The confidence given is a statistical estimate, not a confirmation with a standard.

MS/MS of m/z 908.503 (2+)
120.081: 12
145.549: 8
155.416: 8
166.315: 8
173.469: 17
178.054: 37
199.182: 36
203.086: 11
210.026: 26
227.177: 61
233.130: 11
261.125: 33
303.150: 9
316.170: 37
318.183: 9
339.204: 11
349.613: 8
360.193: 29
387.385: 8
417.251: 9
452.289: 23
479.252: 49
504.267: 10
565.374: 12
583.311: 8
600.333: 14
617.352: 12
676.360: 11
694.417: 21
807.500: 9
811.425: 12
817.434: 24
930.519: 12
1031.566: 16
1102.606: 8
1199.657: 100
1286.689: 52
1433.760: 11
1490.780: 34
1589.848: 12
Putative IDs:
* ILVGFSPATIAEIDIEK: 0.90
Modifications: none
Formula: C84H138N18O26
Calculated monoisotopic mass: 1815.0030 Da
Intensity explained: 40%
Cleavages seen: 11 of 16
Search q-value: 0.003
Organism: Kuenenia stuttgartiensis
Observed mass: 1814.991 Da
Explained peaks: 120.081 [immonium F] | 199.182 [a2] | 227.177 [b2] | 417.251 [internal-LVGF] | 504.267 [y4] | 583.311 [internal-PATIAE] | 600.333 [y11²⁺] | 617.352 [y5] | 817.434 [y7] | 930.519 [y8] | 1031.566 [y9] | 1102.606 [y10] | 1286.689 [y12] | 1433.760 [y13] | 1490.780 [y14] | 1589.848 [y15]

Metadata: Biological source: Candidatus Kuenenia stuttgartensis. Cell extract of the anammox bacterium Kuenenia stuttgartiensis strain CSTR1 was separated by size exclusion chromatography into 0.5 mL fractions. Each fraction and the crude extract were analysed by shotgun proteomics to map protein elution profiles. The sample: run type: fraction series; strain: CSTR1; material: cell extract; extract: size exclusion fraction F3 (0.5 mL); fraction: F3. Enzymatic digestion was performed using trypsin. Mass spectrometer Orbitrap Fusion, fragmentation HCD.